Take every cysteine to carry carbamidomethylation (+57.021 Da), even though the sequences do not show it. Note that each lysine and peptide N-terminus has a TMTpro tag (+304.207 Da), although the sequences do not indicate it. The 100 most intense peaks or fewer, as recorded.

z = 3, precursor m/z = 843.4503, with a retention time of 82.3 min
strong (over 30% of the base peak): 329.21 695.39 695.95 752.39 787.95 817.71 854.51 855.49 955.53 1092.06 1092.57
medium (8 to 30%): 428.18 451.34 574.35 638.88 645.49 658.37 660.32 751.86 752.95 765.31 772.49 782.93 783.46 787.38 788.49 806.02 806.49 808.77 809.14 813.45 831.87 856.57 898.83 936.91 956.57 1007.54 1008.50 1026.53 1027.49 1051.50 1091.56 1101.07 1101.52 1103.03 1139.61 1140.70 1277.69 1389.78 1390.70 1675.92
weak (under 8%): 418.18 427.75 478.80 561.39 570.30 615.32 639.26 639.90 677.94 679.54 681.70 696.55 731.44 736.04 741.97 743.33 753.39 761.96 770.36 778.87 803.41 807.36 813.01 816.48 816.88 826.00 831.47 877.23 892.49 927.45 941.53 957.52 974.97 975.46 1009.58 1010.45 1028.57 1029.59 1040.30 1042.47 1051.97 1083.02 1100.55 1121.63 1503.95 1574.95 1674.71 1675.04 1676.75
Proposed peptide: IGVASCDPDGILATPVETVPGR (confidence 99%)
Theoretical neutral mass: 2527.3277 Da
Explained intensity: 39%
Bonds covered: 15 of 21
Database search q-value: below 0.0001
Protein match: Putative pre-16S rRNA nuclease (KY5_1282c, A0A291Q3G0)
Location: 23-44
Organism: Streptomyces formicae
Neutral mass: 2527.329 Da
Residues whose order the peaks leave open: P8-G10, P15-V16, E17-T18, P20-R22
Peaks accounted for:
- y8, 854.51
- b11(2+), 695.39
- b12(2+), 752.39
- y9, 955.53
- y8 M+1, 855.49
- y3, 329.21
- b13(2+), 787.38
- b19-H2O(2+), 1091.56
- y9 M+1, 956.57
- y11, 1139.61
- b19(2+), 1101.07
- y10-H2O, 1008.50
- y20(2+), 1027.49
- b10(2+), 638.88
- y4, 428.18
- y17(2+), 898.83
- b7, 1007.54
- y10, 1026.53
- b11, 1389.78
- b18(2+), 1051.50
- b3, 574.35
- y6, 658.37
- b14 M+1, 1675.92
- b4, 645.49
- y11-H2O, 1121.63
- b14, 1675.04
- b6, 892.49
- y11(2+), 570.30
- b1, 418.18
- y8(2+), 427.75

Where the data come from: Species of origin: Streptomyces formicae. Sample conditions: material: whole-cell biomass; medium: SFM agar; time: 5 days growth. Enzymatic digestion was performed using trypsin. Instrument used: Orbitrap Eclipse. Fragmentation used: CID. Fragment m/z values are accurate only to about 0.5.